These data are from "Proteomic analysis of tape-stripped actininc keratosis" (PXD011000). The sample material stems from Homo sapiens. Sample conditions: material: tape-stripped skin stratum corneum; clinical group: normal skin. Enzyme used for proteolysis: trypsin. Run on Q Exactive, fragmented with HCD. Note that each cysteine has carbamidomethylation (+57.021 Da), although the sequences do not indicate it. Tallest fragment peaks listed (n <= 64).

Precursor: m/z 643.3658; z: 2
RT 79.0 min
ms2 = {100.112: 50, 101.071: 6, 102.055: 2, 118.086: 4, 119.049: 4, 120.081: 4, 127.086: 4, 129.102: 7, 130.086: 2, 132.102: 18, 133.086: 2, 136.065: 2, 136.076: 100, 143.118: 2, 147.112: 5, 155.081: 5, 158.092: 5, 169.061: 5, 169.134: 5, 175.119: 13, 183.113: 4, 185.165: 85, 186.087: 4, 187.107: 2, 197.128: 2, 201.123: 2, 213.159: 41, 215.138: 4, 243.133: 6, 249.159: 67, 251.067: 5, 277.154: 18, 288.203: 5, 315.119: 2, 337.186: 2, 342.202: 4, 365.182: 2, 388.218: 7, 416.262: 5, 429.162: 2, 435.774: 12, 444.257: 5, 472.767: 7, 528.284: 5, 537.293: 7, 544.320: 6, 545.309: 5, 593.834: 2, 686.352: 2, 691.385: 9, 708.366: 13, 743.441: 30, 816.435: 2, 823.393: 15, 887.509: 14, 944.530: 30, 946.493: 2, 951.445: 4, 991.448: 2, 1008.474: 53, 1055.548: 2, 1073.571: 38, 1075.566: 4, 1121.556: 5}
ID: VIEGPVFRPGSK 99%
Modifications: none | Formula: C59H96N16O16 | Monoisotopic mass: 1284.7190 Da | Share of listed intensity explained: 36% | Cleavages seen: 8 of 11 | Species: Homo sapiens | Cleavage: one end was not made by the enzyme | Order not fixed by the main ion series: P5-V6, P9-S11
Ions assigned:
102.055 → imm. E
120.081 → imm. F
129.102 → y1-H2O
130.086 → y1-NH3
147.112 → y1
185.165 → a2
213.159 → b2
342.202 → b3
388.218 → y4
444.257 → y8^2+
472.767 → y9^2+
528.284 → y10-H2O^2+
537.293 → y10^2+
544.320 → y5
593.834 → y11^2+
691.385 → y6
887.509 → y8
944.530 → y9
1073.571 → y10